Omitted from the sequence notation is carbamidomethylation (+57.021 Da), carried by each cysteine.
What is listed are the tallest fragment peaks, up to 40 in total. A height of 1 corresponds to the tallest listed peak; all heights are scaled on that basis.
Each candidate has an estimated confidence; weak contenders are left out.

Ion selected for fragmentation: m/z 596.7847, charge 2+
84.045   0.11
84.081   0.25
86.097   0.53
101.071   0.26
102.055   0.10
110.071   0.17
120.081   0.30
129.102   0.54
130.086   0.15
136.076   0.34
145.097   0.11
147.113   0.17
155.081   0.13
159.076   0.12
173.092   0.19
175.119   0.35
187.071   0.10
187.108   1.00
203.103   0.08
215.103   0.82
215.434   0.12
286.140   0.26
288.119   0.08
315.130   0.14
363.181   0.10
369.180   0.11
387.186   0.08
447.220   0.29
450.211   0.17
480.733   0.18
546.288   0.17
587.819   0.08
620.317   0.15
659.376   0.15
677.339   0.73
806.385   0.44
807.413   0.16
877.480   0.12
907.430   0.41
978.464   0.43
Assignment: DVATEGGLSGMR
Certainty: almost certain
Bond coverage: 8 of 11; Protein: Initiation factor eIF3 g subunit (EIF3g, D8LTT6); Position in protein: 230-241; Neutral mass: 1191.555 Da; Residues the ladder does not order: D1-V2, G7-L8, G10-M11
Fragment ions: 175.12 [y1], 363.18 [y3], 450.21 [y4], 620.32 [y6], 677.34 [y7], 806.39 [y8], 907.43 [y9], 978.46 [y10], 215.10 [b2], 286.14 [b3], 387.19 [b4], 480.73 [y10-H2O^2], 369.18 [b4-H2O], 187.11 [a2], 145.10 [internal AT-CO], 155.08 [internal AT-H2O], 173.09 [internal AT], 288.12 [internal TEG], 84.05 [imm(E-H2O)], 86.10 [imm(L/I)], 102.06 [imm(E)]
Likely interfering peptide: ADQAFLVGQDK (2+, m/z 596.30): 147.11 [y1], 187.07 [b2], 315.13 [b3], 447.22 [y4], 546.29 [y5], 659.38 [y6], 877.48 [y8]

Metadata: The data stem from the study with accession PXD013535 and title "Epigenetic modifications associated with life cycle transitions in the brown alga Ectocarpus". The biological material was derived from Ectocarpus siliculosus. Sample conditions: strain: Ec32; material: histones from isolated nuclei; extract: acid-extracted histones, SDS-PAGE gel band, protease digest. The digest was prepared with trypsin. The spectra come from Q Exactive HF-X, and fragmentation was by HCD.